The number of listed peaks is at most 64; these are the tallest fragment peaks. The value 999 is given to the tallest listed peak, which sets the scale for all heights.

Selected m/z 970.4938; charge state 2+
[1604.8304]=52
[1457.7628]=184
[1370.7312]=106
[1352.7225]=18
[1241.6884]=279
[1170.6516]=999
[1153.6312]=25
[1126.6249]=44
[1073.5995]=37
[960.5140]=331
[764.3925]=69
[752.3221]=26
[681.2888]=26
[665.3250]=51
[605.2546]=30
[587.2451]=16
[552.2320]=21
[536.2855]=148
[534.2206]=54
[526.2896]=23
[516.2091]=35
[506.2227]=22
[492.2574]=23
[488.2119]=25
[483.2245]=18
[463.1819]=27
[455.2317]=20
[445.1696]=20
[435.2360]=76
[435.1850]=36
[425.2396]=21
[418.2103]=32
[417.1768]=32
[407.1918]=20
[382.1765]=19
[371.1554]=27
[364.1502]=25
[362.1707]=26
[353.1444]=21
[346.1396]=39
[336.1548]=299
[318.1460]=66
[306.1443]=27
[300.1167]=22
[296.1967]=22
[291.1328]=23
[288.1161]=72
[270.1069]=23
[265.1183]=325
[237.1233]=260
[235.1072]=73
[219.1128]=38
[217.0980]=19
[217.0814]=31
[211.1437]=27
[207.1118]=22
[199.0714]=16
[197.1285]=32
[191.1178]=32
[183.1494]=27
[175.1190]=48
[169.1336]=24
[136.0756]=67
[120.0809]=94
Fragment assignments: 175.1190 is y1, 435.2360 is y3, 536.2855 is y4, 665.3250 is y5, 764.3925 is y6, 960.5140 is y8, 1073.5995 is y9, 1170.6516 is y10, 1241.6884 is y11, 1370.7312 is y12, 1457.7628 is y13, 1604.8304 is y14, 265.1183 is b2, 336.1548 is b3, 483.2245 is b4, 418.2103 is y3-NH3, 1153.6312 is y10-NH3, 1352.7225 is y12-H2O, 318.1460 is b3-H2O, 681.2888 is b6-H2O, 752.3221 is b7-H2O, 237.1233 is a2, 455.2317 is a4, 169.1336 is internal PV-CO, 183.1494 is internal PL-CO, 191.1178 is internal AF-CO, 197.1285 is internal PV, 199.0714 is internal SE-H2O, 207.1118 is internal YA-CO, 211.1437 is internal PL, 217.0814 is internal SE, 219.1128 is internal AF, 235.1072 is internal YA, 296.1967 is internal PVV, 306.1443 is internal AFS, 346.1396 is internal FSE-H2O, 362.1707 is internal TPY, 364.1502 is internal FSE, 382.1765 is internal YAF, 425.2396 is internal PVVE, 435.1850 is internal AFSE, 526.2896 is internal PVVET, 120.0809 is imm(F), 136.0756 is imm(Y)
Best match: TYAFSEAPLPVVETPYR
Posterior probability: 99%
Elemental formula: C91H134N20O27
Bonds covered: 13 of 16
Observed mass: 1938.973 Da
Stretches of unproven order: T1-Y2, P10-V11, P15-Y16

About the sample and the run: Organisms in this study: Spodoptera frugiperda and Trichoplusia ni. Sample conditions: strain: Sf21; material: cells; extract: tryptic peptides, high pH reversed-phase prefractionated; method: MaxQuant Andromeda peak list, HCD FTMS. Proteins were cut into peptides with trypsin. Where isotope peaks gave a fragment's charge, it was converted to its singly charged m/z.